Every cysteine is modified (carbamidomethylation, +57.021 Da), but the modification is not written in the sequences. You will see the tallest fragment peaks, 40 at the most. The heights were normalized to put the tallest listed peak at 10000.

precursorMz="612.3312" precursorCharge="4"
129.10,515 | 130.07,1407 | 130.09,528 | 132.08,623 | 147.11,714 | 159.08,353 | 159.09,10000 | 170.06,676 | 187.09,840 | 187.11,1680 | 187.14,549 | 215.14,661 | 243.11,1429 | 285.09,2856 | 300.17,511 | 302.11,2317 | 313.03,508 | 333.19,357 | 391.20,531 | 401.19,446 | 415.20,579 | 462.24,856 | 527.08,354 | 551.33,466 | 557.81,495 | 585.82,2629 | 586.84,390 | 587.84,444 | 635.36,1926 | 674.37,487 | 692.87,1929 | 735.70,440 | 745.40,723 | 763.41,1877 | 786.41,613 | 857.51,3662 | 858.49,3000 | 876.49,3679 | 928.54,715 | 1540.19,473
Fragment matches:
* 147.11 = y1 +K
* 333.19 = y2 +W
* 857.51 = y7
* 928.54 = y8 +A
* 585.82 = y11^2 +GGQ
* 635.36 = y12^2 +V
* 692.87 = y13^2 +D
* 462.24 = b5
* 763.41 = b8 +SLT
* 876.49 = b9 +L
* 129.10 = y1-18
* 130.09 = y1-17
* 745.40 = b8-18
* 858.49 = b9-18
* 786.41 = b16-18^2
* 187.11 = internal-VS
* 187.14 = internal-LT-28
* 215.14 = internal-LT
* 243.11 = internal-GGQ
* 300.17 = internal-LW
* 302.11 = internal-WD
* 401.19 = internal-WDV
* 415.20 = internal-LWD
* 159.09 = imm W
Top candidate: APGHVSLTLWDVGGQAPLRASWK, high, 90%
Chemical formula: C112H172N32O30 | Monoisotopic mass: 2445.2917 Da | Intensity explained: 79% | Bond coverage: 10 of 22 | Source protein: ADP-ribosylation factor-like protein 11 (ARL11, Q969Q4) | Order not shown by the fragments: A1-V5, S6-T8, G13-Q15, P17-S21

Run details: Taxon: Homo sapiens. Proteolysis: trypsin. For these spectra the fragmentation method was HCD.